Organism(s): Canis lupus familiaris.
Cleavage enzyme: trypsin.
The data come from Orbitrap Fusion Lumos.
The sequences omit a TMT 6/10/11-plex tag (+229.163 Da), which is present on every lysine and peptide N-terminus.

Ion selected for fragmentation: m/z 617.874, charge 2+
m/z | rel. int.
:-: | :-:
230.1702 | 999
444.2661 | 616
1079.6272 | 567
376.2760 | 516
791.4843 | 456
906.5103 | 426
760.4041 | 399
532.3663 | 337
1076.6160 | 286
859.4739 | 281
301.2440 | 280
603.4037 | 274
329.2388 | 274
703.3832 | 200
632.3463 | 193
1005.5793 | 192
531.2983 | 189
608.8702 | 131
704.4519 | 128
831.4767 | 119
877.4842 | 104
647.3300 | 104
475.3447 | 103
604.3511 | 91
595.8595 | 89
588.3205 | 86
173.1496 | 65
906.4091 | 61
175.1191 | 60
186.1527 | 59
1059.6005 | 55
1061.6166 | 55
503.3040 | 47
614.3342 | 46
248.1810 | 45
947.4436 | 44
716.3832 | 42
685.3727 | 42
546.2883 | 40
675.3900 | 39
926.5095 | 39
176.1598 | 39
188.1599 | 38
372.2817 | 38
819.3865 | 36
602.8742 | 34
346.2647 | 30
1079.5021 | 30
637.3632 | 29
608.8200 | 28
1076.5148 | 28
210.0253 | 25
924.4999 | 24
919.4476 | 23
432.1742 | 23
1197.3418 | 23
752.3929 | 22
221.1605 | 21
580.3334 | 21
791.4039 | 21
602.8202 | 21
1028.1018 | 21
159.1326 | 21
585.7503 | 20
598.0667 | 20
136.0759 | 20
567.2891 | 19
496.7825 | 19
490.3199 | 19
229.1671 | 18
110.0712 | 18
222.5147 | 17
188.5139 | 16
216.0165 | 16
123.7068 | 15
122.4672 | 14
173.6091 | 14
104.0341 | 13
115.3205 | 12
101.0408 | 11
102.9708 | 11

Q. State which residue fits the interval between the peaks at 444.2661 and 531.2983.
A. Delta = 87.0322; match: serine (S) (residue mass 87.0320).

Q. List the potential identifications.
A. VDSTAGVK
Certainty: 99%

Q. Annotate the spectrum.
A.
* 230.17 = tag ion
* 301.24 = a(1)
* 329.24 = b(1)
* 376.28 = y(1)
* 444.27 = b(2)
* 475.34 = y(2)
* 503.30 = a(3)
* 531.30 = b(3)
* 532.37 = y(3)
* 603.40 = y(4)
* 604.35 = a(4)
* 608.87 = prec-18^2
* 614.33 = b(4)-18
* 632.35 = b(4)
* 675.39 = a(5)
* 685.37 = b(5)-18
* 703.38 = b(5)
* 704.45 = y(5)
* 760.40 = b(6)
* 791.48 = y(6)
* 831.48 = a(7)
* 859.47 = b(7)
* 906.51 = y(7)

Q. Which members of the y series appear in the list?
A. y1, y2, y3, y4, y5, y6 and y7.

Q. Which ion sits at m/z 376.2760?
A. Peak at m/z 376.2760, assigned y(1): the last residue (K), charge 1+.

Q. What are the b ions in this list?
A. b1, b2, b3, b4, b5, b6 and b7.